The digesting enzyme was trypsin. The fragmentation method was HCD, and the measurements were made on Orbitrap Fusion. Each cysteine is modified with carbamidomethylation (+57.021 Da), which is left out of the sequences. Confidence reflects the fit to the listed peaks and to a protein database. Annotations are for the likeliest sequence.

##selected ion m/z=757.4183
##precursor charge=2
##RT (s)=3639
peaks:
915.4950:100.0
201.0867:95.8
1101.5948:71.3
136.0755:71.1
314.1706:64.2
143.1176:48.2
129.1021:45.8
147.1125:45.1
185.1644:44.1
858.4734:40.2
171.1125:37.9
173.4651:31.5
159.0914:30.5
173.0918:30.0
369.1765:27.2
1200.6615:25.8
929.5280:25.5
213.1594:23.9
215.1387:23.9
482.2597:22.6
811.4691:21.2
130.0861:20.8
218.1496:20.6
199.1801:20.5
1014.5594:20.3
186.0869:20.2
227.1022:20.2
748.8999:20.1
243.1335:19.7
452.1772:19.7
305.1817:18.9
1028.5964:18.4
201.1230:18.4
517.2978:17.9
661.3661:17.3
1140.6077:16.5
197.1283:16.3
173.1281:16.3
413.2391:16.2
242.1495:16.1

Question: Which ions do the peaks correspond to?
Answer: 129.1021 [y1-H2O] | 130.0861 [y1-NH3] | 147.1125 [y1] | 173.0918 [a2] | 185.1644 [internal IV-CO] | 201.0867 [b2] | 213.1594 [internal IV] | 215.1387 [internal EI-CO] | 243.1335 [internal EI] | 314.1706 [b3] | 413.2391 [b4] | 482.2597 [b5-H2O] | 517.2978 [y5] | 748.8999 [parent-NH3++] | 858.4734 [y8] | 915.4950 [y9] | 1014.5594 [y10] | 1101.5948 [y11] | 1200.6615 [y12]

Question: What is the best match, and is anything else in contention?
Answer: AEIVSVGPLMGEAIK 0.98

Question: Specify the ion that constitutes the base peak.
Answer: Ion: y9. m/z: 915.4950. Corresponds to the last 9 residues (GPLMGEAIK), charge 1+.

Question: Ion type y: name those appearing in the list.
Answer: y1, y5, y8, y9, y10, y11 and y12.